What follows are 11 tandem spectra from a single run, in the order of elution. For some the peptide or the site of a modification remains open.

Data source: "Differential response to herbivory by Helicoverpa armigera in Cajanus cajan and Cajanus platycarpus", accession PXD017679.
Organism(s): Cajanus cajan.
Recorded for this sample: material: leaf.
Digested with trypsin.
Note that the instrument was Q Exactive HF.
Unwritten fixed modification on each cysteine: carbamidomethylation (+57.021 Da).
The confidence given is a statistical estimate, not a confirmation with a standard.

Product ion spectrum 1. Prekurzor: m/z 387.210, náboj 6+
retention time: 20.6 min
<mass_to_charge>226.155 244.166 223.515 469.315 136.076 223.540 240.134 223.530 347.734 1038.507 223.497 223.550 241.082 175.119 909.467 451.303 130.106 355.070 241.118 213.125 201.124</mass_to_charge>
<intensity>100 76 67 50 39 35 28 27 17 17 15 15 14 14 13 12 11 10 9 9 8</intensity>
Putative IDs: no reliable match

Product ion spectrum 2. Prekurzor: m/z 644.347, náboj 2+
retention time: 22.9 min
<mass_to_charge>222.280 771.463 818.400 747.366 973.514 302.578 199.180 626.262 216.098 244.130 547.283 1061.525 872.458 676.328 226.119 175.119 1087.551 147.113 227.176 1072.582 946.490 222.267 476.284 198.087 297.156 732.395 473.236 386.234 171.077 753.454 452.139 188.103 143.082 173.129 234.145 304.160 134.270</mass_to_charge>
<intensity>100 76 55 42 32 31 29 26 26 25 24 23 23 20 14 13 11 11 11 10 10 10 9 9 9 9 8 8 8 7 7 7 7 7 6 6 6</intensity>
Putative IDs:
#1 LLDKAAEGQQSK [99%]
Molecular formula: C54H94N16O20 | Calculated mass: 1286.6830 Da | From protein: Cell division protein ftsZ (KK1_014937, A0A151SXQ4) | Organism: Cajanus cajan
Peak identities: y1 = 147.113, a2 = 199.180, b2 = 227.176, y2 = 234.145, y4-NH3 = 473.236, y5 = 547.283, y6 = 676.328, y7 = 747.366, y8 = 818.400, y9 = 946.490, y10 = 1061.525

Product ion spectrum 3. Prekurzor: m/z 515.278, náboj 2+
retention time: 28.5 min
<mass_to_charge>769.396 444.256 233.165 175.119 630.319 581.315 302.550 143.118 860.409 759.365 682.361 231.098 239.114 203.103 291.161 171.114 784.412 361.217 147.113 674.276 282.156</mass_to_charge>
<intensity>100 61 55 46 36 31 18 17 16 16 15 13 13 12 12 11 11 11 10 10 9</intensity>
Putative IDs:
#1 FISTHTAPR [95%]
Molecular formula: C46H72N14O13 | Calculated mass: 1028.5403 Da | From protein: GDSL esterase/lipase At1g29670 family (KK1_039585, A0A151R9B4) | Organism: Cajanus cajan
Peak identities: y1 = 175.119, a2 = 233.165, internal TH = 239.114, y5-H2O++ = 282.156, y5++ = 291.161, y4 = 444.256, y5 = 581.315, y6 = 682.361, y7 = 769.396

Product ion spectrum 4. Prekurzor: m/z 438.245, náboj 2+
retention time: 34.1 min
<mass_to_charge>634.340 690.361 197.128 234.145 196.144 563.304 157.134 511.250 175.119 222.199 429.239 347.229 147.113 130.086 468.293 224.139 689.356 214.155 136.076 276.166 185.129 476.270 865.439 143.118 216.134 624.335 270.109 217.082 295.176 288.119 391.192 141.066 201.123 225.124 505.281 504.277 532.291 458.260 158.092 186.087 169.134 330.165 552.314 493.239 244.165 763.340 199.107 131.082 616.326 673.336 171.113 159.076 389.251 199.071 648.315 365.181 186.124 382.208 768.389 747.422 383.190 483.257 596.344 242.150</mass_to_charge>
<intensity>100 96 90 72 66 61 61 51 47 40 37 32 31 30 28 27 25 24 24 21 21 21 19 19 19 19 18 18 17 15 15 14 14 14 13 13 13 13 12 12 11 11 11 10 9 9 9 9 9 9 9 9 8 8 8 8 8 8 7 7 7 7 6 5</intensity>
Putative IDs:
#1 QLASELSK [99%]
Molecular formula: C37H66N10O14 | Calculated mass: 874.4760 Da | From protein: phosphoenolpyruvate carboxylase (KK1_045915, A0A151QSL0) | Organism: Cajanus cajan
Peak identities: y1-NH3 = 130.086, internal AS-CO = 131.082, internal AS-H2O = 141.066, y1 = 147.113, internal LA-CO = 157.134, internal AS = 159.076, internal LA = 185.129, internal SE-H2O = 199.071, internal LS = 201.123, a2 = 214.155, y2-H2O = 216.134, internal SE = 217.082, b2-H2O = 224.139, b2-NH3 = 225.124, y2 = 234.145, b2 = 242.150, internal ASE-H2O = 270.109, internal ASE = 288.119, b3-H2O = 295.176, internal SEL = 330.165, y3 = 347.229, b4-H2O = 382.208, b4-NH3 = 383.190, prec-H2O++ = 429.239, y4-H2O = 458.260, y4 = 476.270, b5-H2O = 511.250, y5 = 563.304, y6-H2O = 616.326, b6-H2O = 624.335, y6 = 634.340, y7 = 747.422

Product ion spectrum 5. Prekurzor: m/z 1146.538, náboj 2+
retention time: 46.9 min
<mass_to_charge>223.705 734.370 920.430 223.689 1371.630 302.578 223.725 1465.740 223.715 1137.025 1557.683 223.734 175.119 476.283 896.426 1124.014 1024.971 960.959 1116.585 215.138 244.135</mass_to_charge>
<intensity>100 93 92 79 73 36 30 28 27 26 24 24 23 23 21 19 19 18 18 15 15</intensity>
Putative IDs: none found

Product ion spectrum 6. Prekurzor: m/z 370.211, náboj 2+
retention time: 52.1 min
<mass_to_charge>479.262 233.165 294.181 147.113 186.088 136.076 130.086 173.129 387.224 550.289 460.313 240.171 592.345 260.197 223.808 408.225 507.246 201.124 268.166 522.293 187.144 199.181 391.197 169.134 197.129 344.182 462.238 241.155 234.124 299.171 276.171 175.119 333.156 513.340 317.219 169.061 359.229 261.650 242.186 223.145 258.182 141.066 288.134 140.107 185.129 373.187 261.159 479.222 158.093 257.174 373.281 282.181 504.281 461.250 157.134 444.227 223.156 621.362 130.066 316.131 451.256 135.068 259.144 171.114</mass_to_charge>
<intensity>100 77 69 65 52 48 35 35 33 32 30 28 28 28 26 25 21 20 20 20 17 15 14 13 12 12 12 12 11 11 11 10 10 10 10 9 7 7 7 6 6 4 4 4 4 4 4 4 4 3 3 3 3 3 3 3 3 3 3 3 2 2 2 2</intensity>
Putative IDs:
#1 FALFGGK [20%]
#2 FLAFGGK [5%]
Two adjacent residues could be the other way round.
Peak identities (first sequence): y1-NH3 = 130.086, y1 = 147.113, y3 = 261.159, y4-NH3 = 391.197, y4 = 408.225, b4 = 479.262, y5-NH3 = 504.281, y6 = 592.345

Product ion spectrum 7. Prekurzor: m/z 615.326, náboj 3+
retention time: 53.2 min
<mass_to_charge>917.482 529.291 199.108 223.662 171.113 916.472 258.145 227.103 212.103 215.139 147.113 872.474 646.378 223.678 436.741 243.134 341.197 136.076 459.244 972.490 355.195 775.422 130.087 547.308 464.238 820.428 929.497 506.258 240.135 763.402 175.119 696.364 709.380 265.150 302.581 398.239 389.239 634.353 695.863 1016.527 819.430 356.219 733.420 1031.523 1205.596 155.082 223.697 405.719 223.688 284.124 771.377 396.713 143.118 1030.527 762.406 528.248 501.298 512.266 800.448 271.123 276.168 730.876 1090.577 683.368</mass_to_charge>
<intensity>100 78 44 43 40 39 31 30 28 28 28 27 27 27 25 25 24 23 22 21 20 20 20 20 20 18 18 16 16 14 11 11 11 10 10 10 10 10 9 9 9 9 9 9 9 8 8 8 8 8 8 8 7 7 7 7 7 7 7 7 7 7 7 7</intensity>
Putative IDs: no reliable match
Several fragments fit a peptide of similar m/z: TPNPGPEFIEK, charge 2, m/z 614.81; its peaks: y1 = 147.113, b2 = 199.108, y3 = 389.239, y6 = 762.406, y7 = 819.430, y8 = 916.472, y9 = 1030.527

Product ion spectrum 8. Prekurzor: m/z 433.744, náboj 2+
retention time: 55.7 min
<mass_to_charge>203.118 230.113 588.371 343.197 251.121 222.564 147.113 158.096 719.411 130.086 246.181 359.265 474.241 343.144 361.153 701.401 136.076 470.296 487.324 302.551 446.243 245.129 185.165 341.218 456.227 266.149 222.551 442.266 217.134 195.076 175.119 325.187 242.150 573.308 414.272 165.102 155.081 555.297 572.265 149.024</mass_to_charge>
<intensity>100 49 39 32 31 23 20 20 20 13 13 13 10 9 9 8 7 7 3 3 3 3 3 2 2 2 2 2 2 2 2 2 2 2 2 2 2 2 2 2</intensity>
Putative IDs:
#1 FMTQLVK [99%]
Molecular formula: C40H67N9O10S | Calculated mass: 865.4732 Da | From protein: Uncharacterized protein SYNPCC7002-A1590 (KK1_015525, A0A151SZ41) | Organism: Cajanus cajan
Peak identities: y1-NH3 = 130.086, y1 = 147.113, y2 = 246.181, a2 = 251.121, internal TQL-H2O = 325.187, internal QLV = 341.218, internal MTQ-H2O = 343.144, internal TQL = 343.197, y3 = 359.265, internal MTQ = 361.153, internal TQLV = 442.266, y4-NH3 = 470.296, internal MTQL = 474.241, y4 = 487.324, y5 = 588.371, y6-H2O = 701.401, y6 = 719.411

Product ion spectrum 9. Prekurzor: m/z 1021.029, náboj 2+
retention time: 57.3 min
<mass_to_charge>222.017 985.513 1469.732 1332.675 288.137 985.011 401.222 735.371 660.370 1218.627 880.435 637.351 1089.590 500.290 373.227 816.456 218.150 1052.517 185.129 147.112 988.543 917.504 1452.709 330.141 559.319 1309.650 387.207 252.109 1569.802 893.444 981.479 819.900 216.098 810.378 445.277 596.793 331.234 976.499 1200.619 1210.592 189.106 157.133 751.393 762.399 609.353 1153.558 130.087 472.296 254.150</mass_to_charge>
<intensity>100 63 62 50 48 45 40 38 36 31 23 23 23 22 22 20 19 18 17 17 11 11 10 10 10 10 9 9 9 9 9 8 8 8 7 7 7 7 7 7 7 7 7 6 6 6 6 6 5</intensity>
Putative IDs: no reliable match

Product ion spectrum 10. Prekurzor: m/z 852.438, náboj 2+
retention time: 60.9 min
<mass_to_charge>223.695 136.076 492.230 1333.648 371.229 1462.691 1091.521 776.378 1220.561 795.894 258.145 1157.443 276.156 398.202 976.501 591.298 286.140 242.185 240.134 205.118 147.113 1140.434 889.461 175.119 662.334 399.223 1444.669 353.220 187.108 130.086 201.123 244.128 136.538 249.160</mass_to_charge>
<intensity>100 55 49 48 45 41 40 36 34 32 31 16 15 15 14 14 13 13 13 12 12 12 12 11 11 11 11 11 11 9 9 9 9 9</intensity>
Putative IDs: unassigned

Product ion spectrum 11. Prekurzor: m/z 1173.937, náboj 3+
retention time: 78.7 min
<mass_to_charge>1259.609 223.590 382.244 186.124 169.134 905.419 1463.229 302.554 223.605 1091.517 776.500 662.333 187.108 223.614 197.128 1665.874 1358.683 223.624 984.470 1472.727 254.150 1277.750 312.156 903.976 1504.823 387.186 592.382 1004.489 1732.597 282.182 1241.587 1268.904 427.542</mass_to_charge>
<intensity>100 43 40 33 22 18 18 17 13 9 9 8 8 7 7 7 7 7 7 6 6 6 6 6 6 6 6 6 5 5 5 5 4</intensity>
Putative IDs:
#1 DVPVGKPIAITVEDEKDIQNVPASVGGETGVEEK [90%]
Molecular formula: C152H251N39O56 | Calculated mass: 3518.7992 Da | From protein: Dihydrolipoamide acetyltransferase component of pyruvate dehydrogenase complex (KK1_040363, A0A151R6Y4) | Organism: Cajanus cajan
Peak identities: internal VP-CO = 169.134, internal GK = 186.124, a2 = 187.108, internal VP = 197.128, internal PVG = 254.150, internal PIA = 282.182, b3 = 312.156, internal PVGK = 382.244, y3-H2O = 387.186, internal PVGKPI = 592.382, y6 = 662.333, b17++ = 903.976, y9 = 905.419, y10 = 1004.489, y11 = 1091.517, y13-H2O = 1241.587, y13 = 1259.609, y14 = 1358.683, y15 = 1472.727